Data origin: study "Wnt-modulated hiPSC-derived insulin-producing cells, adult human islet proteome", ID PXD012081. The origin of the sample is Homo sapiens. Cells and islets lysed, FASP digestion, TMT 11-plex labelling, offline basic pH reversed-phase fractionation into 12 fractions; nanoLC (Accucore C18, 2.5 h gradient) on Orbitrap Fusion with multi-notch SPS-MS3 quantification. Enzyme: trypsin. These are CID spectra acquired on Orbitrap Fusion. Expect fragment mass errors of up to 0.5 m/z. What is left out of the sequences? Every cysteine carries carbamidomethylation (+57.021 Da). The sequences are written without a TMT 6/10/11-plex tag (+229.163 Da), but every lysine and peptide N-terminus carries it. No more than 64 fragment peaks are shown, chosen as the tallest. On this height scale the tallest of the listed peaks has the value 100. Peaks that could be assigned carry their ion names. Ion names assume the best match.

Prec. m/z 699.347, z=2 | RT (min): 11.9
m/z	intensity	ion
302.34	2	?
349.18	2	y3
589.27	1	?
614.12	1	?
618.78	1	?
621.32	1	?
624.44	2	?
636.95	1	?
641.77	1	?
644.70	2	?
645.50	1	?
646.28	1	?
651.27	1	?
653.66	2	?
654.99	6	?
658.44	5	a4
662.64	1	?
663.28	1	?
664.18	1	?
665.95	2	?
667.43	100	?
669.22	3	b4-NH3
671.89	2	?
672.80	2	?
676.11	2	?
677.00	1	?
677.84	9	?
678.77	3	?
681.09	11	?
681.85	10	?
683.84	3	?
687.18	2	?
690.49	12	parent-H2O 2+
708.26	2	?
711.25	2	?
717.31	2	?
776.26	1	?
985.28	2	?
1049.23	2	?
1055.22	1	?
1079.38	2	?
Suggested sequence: ITNQM[Oxidation]TDSSR
Chance of being right: 60%
Competing matches: another sequence or form (40%)
Observed mass: 1396.679 Da